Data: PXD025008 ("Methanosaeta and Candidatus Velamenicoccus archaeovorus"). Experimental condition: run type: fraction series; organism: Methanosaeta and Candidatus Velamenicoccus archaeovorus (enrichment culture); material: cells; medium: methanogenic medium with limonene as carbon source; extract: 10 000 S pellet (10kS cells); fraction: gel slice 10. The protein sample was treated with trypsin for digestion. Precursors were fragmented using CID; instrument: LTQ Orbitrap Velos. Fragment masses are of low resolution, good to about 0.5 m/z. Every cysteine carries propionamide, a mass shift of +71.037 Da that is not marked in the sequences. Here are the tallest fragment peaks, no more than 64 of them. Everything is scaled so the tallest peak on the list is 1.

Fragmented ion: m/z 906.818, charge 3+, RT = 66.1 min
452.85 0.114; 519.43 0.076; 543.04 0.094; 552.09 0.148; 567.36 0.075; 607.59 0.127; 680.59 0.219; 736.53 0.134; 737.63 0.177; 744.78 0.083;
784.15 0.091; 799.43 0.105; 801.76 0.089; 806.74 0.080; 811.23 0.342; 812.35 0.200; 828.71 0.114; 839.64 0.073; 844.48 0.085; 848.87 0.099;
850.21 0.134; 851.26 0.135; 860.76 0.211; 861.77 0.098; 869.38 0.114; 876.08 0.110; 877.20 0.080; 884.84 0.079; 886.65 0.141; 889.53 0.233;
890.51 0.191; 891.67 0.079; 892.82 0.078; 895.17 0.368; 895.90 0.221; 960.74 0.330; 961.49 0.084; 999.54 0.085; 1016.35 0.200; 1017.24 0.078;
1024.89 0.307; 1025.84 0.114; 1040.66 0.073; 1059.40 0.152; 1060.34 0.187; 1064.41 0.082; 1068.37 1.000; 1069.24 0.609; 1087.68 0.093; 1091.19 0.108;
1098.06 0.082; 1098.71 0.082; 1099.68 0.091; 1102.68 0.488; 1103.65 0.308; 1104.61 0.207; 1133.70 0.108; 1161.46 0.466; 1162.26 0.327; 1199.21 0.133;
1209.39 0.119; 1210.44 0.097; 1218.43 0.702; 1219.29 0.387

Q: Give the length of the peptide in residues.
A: Residues: 24.

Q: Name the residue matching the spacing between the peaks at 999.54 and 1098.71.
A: Spacing 99.17 -> valine (V), residue mass 99.07.

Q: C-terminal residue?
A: Arginine [R].

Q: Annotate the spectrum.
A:
* 452.85 = y8(2+)
* 552.09 = y10(2+)
* 567.36 = b5-NH3
* 680.59 = y12(2+) or b12(2+)
* 736.53 = y6
* 737.63 = y13(2+)
* 744.78 = b13(2+)
* 799.43 = b7
* 811.23 = y14(2+)
* 860.76 = y15(2+)
* 869.38 = b8-NH3 or y23(3+)
* 960.74 = y17(2+)
* 999.54 = b9
* 1024.89 = y18(2+)
* 1040.66 = b19(2+)
* 1068.37 = y19(2+)
* 1098.71 = b10
* 1102.68 = y10
* 1103.65 = y10 iso1
* 1161.46 = y20(2+)
* 1218.43 = y21(2+)

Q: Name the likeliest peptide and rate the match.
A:
* LGINWSQSLVFNEQPTPAPHTLIR 99%

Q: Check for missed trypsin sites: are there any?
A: Missed cleavages: none.

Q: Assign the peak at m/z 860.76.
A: The m/z 860.76 peak is y15(2+), meaning the last 15 residues (VFNEQPTPAPHTLIR), charge 2+.